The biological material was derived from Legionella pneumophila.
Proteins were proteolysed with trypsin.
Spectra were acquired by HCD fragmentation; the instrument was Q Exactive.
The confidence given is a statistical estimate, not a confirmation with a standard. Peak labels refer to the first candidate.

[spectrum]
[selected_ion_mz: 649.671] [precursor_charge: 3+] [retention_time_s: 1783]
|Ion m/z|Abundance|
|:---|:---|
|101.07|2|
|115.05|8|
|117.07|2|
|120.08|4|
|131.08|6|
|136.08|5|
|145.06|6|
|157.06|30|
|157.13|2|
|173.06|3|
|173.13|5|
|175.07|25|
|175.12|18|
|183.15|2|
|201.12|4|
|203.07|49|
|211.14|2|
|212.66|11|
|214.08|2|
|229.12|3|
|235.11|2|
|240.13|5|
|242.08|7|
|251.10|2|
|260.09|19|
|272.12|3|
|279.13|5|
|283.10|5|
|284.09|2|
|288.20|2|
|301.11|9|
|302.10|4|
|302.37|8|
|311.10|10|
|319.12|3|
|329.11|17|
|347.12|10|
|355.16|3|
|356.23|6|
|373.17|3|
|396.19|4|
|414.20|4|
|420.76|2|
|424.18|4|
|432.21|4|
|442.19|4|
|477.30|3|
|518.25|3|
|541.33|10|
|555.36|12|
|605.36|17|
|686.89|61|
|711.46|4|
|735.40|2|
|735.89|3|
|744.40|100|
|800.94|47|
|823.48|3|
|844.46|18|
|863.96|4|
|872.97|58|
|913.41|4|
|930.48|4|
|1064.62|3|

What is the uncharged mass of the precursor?
1945.991 Da = 3 × (m/z − 1.00728).

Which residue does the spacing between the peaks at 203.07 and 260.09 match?
A gap of 57.02 fits glycine (G), residue mass 57.02.

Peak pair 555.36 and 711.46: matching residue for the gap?
The spacing of 156.10 matches arginine (R), whose residue mass is 156.10.

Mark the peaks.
[(744.40, "y12²⁺"), (686.89, "y11²⁺"), (872.97, "y15²⁺"), (203.07, "b2"), (800.94, "y13²⁺"), (175.07, "a2"), (260.09, "b3"), (844.46, "y14²⁺"), (175.12, "y1"), (329.11, "b4-H2O"), (605.36, "y10²⁺"), (555.36, "y5"), (541.33, "y9²⁺"), (347.12, "b4"), (242.08, "b3-H2O"), (356.23, "y6²⁺"), (145.06, "int(GS)"), (173.13, "int(SL-CO)"), (136.08, "imm(Y)"), (863.96, "y15-H2O²⁺"), (711.46, "y6"), (930.48, "y16²⁺"), (201.12, "int(SL)"), (442.19, "b5-H2O"), (173.06, "int(DG)"), (735.89, "y12-NH3²⁺"), (373.17, "int(DGSL)"), (229.12, "int(LD)"), (477.30, "y8²⁺"), (319.12, "a4"), (823.48, "y7-NH3"), (1064.62, "y9-NH3"), (117.07, "int(GS-CO)"), (735.40, "y12-H2O²⁺"), (288.20, "y2"), (420.76, "y7²⁺"), (101.07, "imm(Q)")]

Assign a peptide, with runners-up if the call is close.
SDGSLDYQQLERPAVIR
Certainty: confident, 99%

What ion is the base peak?
m/z 744.40 is identified as y12²⁺, representing the last 12 residues (DYQQLERPAVIR), charge 2+.

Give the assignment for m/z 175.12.
Peak at m/z 175.12, assigned y1: the last residue (R), charge 1+.

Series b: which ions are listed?
b2, b3 and b4.

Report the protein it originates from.
Cell division protein FtsZ (ftsZ, A0A2S6EV62), residues 344 to 360.